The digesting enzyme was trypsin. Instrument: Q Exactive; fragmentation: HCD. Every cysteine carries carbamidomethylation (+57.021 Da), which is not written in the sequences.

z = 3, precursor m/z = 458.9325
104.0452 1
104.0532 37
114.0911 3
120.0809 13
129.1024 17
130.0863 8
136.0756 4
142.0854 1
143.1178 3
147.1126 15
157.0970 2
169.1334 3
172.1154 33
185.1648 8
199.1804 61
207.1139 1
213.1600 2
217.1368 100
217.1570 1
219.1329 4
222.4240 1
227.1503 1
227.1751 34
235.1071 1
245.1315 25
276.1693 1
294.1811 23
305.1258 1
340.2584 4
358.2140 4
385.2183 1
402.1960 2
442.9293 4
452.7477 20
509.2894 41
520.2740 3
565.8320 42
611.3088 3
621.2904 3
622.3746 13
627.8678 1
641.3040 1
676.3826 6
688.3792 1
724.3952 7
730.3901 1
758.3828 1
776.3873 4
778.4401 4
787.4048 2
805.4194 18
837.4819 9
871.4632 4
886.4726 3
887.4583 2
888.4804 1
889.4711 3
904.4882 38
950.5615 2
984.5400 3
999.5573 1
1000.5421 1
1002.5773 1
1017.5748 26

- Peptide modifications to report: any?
  No reportable modification.

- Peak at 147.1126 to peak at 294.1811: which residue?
  The step is 147.0685; phenylalanine (F) has residue mass 147.0684 and matches it.

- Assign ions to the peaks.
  {"imm(M)": 104.0532, "imm(F)": 120.0809, "y1-H2O": 129.1024, "y1-NH3": 130.0863, "y1": 147.1126, "internal-LV-CO": 185.1648, "internal-LI-CO": 199.1804, "internal-LV": 213.1600, "a2": 217.1368, "internal-LI": 227.1751, "b2": 245.1315, "y2-H2O": 276.1693, "y2": 294.1811, "internal-LIL": 340.2584, "b3": 358.2140, "internal-VER": 385.2183, "y7(2+)": 452.7477, "y8(2+)": 509.2894, "y4": 520.2740, "y9(2+)": 565.8320, "y10(2+)": 622.3746, "y5": 676.3826, "y6-H2O": 787.4048, "y6": 805.4194, "y7-H2O": 886.4726, "y7-NH3": 887.4583, "y7": 904.4882, "y8-H2O": 999.5573, "y8-NH3": 1000.5421, "y8": 1017.5748}

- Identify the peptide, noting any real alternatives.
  {"MLILVERPEFK": 0.99}

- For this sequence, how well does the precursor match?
  The error is +1.1 ppm, given a calculated m/z of 458.9320.

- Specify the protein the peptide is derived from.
  Uncharacterized protein (PSYICH_LOCUS6832, A0A9P0G8M6), residues 70 to 80.

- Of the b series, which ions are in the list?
  b2 and b3.